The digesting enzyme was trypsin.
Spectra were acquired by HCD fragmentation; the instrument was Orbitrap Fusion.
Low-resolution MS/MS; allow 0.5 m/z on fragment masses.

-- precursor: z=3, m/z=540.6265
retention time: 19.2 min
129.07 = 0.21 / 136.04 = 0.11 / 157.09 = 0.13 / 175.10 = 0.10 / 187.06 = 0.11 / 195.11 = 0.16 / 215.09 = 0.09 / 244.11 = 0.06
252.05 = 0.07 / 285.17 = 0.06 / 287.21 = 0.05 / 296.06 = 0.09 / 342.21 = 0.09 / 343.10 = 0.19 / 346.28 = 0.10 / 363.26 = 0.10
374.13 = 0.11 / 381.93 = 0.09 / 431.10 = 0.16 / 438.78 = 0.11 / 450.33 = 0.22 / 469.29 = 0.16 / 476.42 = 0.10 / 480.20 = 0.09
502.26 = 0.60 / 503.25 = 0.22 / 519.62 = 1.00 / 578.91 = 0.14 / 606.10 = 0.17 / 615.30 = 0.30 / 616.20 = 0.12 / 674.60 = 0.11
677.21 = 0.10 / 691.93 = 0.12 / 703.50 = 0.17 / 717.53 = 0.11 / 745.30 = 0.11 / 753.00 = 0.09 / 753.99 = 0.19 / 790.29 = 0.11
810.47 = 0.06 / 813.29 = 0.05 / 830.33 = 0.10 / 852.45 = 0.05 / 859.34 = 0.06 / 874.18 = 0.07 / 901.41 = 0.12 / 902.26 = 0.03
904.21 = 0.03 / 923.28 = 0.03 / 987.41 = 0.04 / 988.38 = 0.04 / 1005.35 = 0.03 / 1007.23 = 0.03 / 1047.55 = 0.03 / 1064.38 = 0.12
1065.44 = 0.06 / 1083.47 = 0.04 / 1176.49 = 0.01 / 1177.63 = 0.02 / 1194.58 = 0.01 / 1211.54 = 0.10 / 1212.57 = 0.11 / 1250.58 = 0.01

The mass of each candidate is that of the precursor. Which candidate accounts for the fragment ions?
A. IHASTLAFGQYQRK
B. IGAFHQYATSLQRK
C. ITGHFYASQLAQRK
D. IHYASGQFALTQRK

ITGHFYASQLAQRK, labeled C.

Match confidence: 0.99
Annotation: 431.10 (y(3)); 502.26 (y(4)); 252.05 (y(4)++); 615.30 (y(5)); 830.33 (y(7)); 901.41 (y(8)); 1064.38 (y(9)); 1211.54 (y(10)); 606.10 (y(10)++); 674.60 (y(11)++); 450.33 (y(11)+++); 703.50 (y(12)++); 469.29 (y(12)+++); 753.99 (y(13)++); 215.09 (b(2)); 790.29 (b(7)); 1005.35 (b(9)); 129.07 (y(1)-H2O); 285.17 (y(2)-H2O); 813.29 (y(7)-NH3); 1047.55 (y(9)-NH3); 859.34 (b(8)-H2O); 987.41 (b(9)-H2O); 988.38 (b(9)-NH3); 187.06 (a(2)); 244.11 (a(3)); 745.30 (y(13)-NH3++ or y(13)-H2O++); 136.04 (imm. Y); 616.20 (y(5) isotope); 902.26 (y(8) isotope); 1065.44 (y(9) isotope)